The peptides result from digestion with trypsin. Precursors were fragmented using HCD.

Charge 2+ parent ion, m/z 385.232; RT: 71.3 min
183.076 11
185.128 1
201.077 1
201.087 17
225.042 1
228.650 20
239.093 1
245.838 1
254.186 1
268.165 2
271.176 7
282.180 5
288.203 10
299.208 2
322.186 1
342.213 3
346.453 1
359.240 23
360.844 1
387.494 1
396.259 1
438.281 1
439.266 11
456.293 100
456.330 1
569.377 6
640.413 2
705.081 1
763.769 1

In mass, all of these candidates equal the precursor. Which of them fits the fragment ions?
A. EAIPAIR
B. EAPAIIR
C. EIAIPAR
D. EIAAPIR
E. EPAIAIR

Select A (EAIPAIR). Series b and y, matched ions: 7 for A, 4 for B, 3 for C, 4 for D and 3 for E.

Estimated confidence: 0.99
Fragment matches:
  288.20 y2
  359.24 y3
  456.29 y4
  228.65 y4(2+)
  569.38 y5
  640.41 y6
  201.09 b2
  271.18 y2-NH3
  342.21 y3-NH3
  438.28 y4-H2O
  439.27 y4-NH3
  183.08 b2-H2O
  185.13 int(AI)
  282.18 int(AIP)